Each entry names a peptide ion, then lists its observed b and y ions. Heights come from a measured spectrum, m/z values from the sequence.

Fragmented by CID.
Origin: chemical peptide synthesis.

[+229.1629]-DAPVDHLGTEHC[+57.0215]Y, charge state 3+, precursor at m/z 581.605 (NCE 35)
342.112,0.220 = y2
345.197,0.080 = b1
416.234,0.040 = b2
432.724,1.000 = b6(2+)
479.171,0.070 = y3
489.266,0.450 = b7(2+)
508.716,0.210 = y8(2+)
513.287,0.050 = b3
517.777,0.100 = b8(2+)
566.230,0.150 = y9(2+)
568.301,0.140 = b9(2+)
608.213,0.020 = y4
612.355,0.080 = b4
632.822,0.280 = b10(2+)
699.809,0.100 = y12(2+)
701.352,0.830 = b11(2+)
709.261,0.060 = y5
727.382,0.510 = b5
766.282,0.600 = y6
781.367,0.030 = b12(2+)
864.441,0.050 = b6
879.367,0.190 = y7
977.525,0.010 = b7
1016.425,0.010 = y8
1264.637,0.010 = b10

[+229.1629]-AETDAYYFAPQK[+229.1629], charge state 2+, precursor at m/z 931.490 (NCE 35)
301.207,0.050 = b1
376.276,0.180 = y1
430.250,0.120 = b2
504.334,0.040 = y2
531.298,0.060 = b3
601.387,1.000 = y3
608.832,0.010 = y8(2+)
646.325,0.810 = b4
666.345,0.020 = y9(2+)
672.424,0.400 = y4
716.869,0.020 = y10(2+)
717.362,0.240 = b5
781.390,0.030 = y11(2+)
819.493,0.260 = y5
880.425,0.350 = b6
982.556,0.220 = y6
1043.488,0.320 = b7
1145.619,0.160 = y7
1190.557,0.320 = b8
1216.656,0.400 = y8
1261.594,0.520 = b9
1331.683,0.050 = y9
1432.731,0.080 = y10
1486.705,0.030 = b11
1561.774,0.030 = y11

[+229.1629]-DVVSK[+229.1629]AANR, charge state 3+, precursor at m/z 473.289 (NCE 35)
175.119,0.290 = y1
289.162,0.030 = y2
345.197,0.240 = b1
360.199,0.110 = y3
394.751,0.100 = y5(2+)
431.236,0.160 = y4
438.267,0.130 = y6(2+)
444.266,0.320 = b2
487.801,0.120 = y7(2+)
494.316,0.270 = b5(2+)
529.834,0.360 = b6(2+)
537.335,0.410 = y8(2+)
543.334,0.120 = b3
565.353,0.460 = b7(2+)
622.374,0.700 = b8(2+)
630.366,1.000 = b4
788.494,0.070 = y5
875.526,0.010 = y6

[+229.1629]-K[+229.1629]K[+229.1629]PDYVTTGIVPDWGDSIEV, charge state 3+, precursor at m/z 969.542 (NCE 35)
578.886,0.140 = b4(2+)
587.428,0.010 = b1
660.418,0.020 = b5(2+)
709.952,0.030 = b6(2+)
760.476,0.030 = b7(2+)
805.373,0.040 = y7
811.000,0.040 = b8(2+)
839.511,0.090 = b9(2+)
896.053,0.320 = b10(2+)
920.400,0.020 = y8
945.587,1.000 = b11(2+)
994.113,0.010 = b12(2+)
1017.452,0.260 = y9
1051.627,0.260 = b13(2+)
1116.521,0.060 = y10
1144.667,0.120 = b14(2+)
1156.766,0.020 = b4
1173.177,0.050 = b15(2+)
1229.605,0.020 = y11
1230.691,0.100 = b16(2+)
1274.207,0.090 = b17(2+)
1330.749,0.140 = b18(2+)